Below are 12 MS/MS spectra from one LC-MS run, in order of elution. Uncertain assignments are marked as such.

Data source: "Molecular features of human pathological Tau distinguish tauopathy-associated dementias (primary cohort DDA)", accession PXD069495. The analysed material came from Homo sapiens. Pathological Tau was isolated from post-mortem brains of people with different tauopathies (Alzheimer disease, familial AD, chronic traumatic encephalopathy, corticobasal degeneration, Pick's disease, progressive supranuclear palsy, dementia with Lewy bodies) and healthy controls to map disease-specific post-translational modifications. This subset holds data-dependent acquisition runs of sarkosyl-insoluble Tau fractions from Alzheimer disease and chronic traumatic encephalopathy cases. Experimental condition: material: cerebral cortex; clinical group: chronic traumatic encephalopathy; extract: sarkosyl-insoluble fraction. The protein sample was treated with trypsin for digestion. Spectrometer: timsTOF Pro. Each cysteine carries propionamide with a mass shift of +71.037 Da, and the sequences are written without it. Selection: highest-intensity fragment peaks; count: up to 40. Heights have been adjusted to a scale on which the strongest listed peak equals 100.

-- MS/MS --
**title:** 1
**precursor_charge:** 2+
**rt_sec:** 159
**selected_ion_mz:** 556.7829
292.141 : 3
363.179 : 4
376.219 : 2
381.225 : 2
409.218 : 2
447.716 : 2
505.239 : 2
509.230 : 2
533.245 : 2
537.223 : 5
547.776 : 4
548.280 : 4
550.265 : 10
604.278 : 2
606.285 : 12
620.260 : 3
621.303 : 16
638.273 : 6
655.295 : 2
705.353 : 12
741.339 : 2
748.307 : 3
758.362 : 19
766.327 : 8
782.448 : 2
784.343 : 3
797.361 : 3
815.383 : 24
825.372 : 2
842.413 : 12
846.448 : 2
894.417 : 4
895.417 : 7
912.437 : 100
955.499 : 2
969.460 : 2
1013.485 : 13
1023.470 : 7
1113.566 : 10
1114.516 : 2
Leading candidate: unknown

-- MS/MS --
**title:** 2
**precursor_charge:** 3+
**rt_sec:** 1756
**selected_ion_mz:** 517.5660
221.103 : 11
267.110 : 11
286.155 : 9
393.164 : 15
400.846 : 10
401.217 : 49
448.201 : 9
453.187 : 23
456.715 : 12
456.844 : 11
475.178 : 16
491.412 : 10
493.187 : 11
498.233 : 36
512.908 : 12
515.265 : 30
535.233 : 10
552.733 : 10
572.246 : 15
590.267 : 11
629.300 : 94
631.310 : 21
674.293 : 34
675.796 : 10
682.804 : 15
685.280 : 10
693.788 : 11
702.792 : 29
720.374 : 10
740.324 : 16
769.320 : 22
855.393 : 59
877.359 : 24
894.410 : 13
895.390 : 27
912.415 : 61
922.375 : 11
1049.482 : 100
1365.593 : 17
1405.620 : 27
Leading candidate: WWEHGPENNPER (prob. 99%)
Modified residues: none; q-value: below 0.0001; Protein's organism: Homo sapiens
Annotated peaks: 401.217 y3; 515.265 y4; 629.300 y5; 855.393 y7; 912.415 y8; 456.715 y8 2+; 1049.482 y9; 682.804 y11 2+; 922.375 b7; 286.155 y2-H2O; 498.233 y4-NH3; 740.324 y6-H2O; 894.410 y8-H2O; 895.390 y8-NH3; 448.201 y8-NH3 2+; 674.293 y11-NH3 2+; 267.110 EH internal; 453.187 WEH internal

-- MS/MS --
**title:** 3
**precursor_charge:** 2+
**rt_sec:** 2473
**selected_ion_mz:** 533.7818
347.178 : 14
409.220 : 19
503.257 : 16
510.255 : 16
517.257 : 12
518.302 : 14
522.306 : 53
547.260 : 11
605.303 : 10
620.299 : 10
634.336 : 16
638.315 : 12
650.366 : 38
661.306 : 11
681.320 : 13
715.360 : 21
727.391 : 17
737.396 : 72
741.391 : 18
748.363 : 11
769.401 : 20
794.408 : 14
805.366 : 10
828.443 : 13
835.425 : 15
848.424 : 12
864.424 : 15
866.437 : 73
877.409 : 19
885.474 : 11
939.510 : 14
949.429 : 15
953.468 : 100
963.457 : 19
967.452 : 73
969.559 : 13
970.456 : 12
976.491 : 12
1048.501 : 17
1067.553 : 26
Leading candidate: LSESQLSFR (prob. 99%)
Modified residues: none; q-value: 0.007; Protein's organism: Homo sapiens
Annotated peaks: 409.220 y3; 522.306 y4; 650.366 y5; 737.396 y6; 866.437 y7; 953.468 y8; 848.424 y7-H2O

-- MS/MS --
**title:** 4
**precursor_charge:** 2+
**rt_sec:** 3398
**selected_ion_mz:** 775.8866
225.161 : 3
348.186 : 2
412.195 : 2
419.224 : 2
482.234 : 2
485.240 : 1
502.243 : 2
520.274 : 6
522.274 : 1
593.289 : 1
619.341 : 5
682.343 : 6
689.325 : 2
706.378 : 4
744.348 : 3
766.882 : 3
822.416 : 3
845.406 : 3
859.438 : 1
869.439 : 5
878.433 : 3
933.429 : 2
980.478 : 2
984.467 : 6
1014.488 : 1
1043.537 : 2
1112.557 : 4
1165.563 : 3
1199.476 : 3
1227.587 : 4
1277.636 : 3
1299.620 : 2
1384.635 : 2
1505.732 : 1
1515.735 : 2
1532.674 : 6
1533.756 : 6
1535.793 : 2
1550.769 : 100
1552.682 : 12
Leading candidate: CVINATGPFTDSVR (prob. 60%); else other (prob. 40%)
Annotated peaks: 878.433 y8; 1277.636 y12; 766.882 precursor-H2O 2+; 1550.769 precursor

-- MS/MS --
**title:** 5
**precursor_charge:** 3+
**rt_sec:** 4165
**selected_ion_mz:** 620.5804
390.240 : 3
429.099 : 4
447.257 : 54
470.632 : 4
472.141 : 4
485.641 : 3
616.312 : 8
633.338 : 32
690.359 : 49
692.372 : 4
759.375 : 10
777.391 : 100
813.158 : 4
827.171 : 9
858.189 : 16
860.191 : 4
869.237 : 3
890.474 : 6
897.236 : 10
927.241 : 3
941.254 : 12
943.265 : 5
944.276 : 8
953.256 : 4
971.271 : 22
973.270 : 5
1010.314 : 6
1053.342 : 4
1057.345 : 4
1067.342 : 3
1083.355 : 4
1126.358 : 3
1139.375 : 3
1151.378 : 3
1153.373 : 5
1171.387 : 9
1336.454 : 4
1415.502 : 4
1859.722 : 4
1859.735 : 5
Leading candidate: unidentified

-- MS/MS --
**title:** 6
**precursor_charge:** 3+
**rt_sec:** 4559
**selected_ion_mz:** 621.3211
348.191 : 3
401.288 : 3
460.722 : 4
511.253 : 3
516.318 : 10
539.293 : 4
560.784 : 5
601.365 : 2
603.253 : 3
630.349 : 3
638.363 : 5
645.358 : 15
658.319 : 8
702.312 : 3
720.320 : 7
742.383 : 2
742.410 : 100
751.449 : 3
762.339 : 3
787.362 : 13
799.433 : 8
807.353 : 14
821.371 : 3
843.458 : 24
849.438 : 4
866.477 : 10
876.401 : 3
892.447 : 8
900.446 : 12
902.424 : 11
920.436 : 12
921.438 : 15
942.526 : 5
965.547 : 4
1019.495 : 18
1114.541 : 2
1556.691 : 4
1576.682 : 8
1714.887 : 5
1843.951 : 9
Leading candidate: FDDDKVSIVTPEDILR (prob. 99%)
Modified residues: none; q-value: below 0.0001; Protein's organism: Homo sapiens
Annotated peaks: 401.288 y3; 516.318 y4; 645.358 y5; 742.410 y6; 843.458 y7; 942.526 y8; 1714.887 y15; 720.320 b6; 807.353 b7; 920.436 b8; 460.722 b8 2+; 560.784 b10 2+; 849.438 y15-NH3 2+; 702.312 b6-H2O; 902.424 b8-H2O; 892.447 a8

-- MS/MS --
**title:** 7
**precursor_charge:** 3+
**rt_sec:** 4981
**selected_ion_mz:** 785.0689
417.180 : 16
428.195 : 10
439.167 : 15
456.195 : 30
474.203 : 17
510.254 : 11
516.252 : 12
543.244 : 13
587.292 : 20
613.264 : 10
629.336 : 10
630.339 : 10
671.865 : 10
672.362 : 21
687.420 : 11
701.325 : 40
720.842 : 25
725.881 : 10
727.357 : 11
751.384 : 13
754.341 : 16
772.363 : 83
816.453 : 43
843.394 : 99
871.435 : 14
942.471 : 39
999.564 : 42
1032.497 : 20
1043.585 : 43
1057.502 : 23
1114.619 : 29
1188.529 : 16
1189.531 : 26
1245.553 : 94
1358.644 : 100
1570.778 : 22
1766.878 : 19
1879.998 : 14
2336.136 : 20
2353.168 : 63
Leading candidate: TPTCLLLTPEGAFHSFGYTAR (prob. 60%); else other (prob. 40%)
Annotated peaks: 1766.878 y16; 1879.998 y17; 474.203 b4; 587.292 b5; 456.195 b4-H2O; 2353.168 precursor

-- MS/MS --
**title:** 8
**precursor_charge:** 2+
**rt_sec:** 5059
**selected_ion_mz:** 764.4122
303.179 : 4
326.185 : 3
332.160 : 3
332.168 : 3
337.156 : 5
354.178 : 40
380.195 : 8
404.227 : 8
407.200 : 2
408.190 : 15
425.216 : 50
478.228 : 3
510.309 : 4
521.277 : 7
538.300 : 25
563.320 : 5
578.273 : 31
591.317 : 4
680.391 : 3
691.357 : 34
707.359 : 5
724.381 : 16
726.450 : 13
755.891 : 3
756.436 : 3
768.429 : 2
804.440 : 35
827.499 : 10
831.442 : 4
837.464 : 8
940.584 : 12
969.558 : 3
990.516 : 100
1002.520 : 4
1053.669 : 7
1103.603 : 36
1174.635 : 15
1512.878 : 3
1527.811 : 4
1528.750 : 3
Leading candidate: SHLSLVGTASGLGSNK (prob. 55%); else other (prob. 45%)
Annotated peaks: 990.516 y11; 1103.603 y12; 425.216 b4; 538.300 b5; 691.357 b15 2+; 407.200 b4-H2O; 755.891 precursor-NH3 2+; 1527.811 precursor

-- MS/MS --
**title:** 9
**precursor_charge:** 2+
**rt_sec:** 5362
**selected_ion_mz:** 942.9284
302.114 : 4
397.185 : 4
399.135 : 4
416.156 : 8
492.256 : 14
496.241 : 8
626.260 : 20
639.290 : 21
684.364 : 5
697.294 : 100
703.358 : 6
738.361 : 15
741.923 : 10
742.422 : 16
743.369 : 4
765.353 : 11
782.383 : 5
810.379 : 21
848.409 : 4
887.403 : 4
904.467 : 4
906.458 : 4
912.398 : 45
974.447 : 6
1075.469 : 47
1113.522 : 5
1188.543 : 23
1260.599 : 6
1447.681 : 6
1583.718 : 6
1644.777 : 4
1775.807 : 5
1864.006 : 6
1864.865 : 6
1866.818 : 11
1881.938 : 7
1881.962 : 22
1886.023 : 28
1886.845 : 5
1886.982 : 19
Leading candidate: (pyro)-QVWDNALYCVM(ox)GPYR (prob. 99%)
Modified residues: cyclisation to pyroglutamate on the N-terminus and oxidation on M11; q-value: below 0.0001; Protein's organism: Homo sapiens
Annotated peaks: 492.256 y4; 639.290 y5; 738.361 y6; 912.398 y7; 1075.469 y8; 1188.543 y9; 887.403 y14 2+; 397.185 b3; 626.260 b5; 697.294 b6; 810.379 b7; 848.409 y7-CH4SO; 782.383 a7; 302.114 WD internal; 416.156 WDN internal

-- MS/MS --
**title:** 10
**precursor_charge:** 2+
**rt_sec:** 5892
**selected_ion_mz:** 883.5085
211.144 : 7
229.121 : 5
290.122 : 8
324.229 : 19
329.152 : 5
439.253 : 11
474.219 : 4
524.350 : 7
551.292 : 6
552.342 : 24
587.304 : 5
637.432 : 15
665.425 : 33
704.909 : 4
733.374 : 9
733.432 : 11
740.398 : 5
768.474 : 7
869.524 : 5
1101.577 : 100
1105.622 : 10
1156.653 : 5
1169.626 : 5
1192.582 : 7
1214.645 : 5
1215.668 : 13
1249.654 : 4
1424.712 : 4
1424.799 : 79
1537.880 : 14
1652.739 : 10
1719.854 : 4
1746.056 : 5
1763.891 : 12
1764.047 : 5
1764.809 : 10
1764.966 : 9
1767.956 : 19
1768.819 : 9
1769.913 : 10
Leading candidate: DLLPLLPGTIAGEIESK (prob. 90%)
Modified residues: none; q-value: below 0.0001; Protein's organism: Homo sapiens
Annotated peaks: 733.374 y7; 1101.577 y11; 551.292 y11 2+; 1214.645 y12; 1424.799 y14; 1537.880 y15; 229.121 b2; 439.253 b4; 552.342 b5; 665.425 b6; 587.304 y5-H2O; 637.432 a6; 211.144 LP internal; 324.229 LLP internal

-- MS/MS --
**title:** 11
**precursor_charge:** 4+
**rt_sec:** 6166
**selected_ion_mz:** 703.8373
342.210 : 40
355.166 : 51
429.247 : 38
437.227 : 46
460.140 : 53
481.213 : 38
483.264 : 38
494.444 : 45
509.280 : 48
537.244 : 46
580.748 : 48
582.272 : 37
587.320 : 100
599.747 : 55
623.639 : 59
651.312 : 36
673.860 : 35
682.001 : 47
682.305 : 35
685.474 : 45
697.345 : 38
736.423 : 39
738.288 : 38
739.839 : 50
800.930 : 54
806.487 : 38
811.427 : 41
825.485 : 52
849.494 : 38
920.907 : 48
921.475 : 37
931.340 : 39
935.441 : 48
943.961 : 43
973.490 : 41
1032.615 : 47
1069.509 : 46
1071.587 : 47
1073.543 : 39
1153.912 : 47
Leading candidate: no reliable match

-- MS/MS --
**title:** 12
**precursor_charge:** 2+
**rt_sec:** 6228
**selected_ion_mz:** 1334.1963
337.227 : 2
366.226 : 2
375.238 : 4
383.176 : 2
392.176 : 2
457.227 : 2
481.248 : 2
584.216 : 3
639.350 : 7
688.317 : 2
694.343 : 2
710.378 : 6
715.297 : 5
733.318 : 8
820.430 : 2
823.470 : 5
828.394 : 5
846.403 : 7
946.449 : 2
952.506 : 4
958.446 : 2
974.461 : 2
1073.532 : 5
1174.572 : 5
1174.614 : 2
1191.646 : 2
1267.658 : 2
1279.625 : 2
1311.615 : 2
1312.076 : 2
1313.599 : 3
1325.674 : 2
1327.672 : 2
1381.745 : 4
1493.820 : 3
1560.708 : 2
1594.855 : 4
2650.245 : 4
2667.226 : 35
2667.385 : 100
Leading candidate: GTETCGLIQVTLLDTVELATYTVR (prob. 90%)
Modified residues: only the fixed ones; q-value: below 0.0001; Protein's organism: Homo sapiens
Annotated peaks: 375.238 y3; 639.350 y5; 710.378 y6; 823.470 y7; 952.506 y8; 1267.658 y11; 1493.820 y13; 1594.855 y14; 733.318 b7; 846.403 b8; 974.461 b9; 1073.532 b10; 1174.572 b11; 715.297 b7-H2O; 828.394 b8-H2O; 1325.674 precursor-NH3 2+; 2667.385 precursor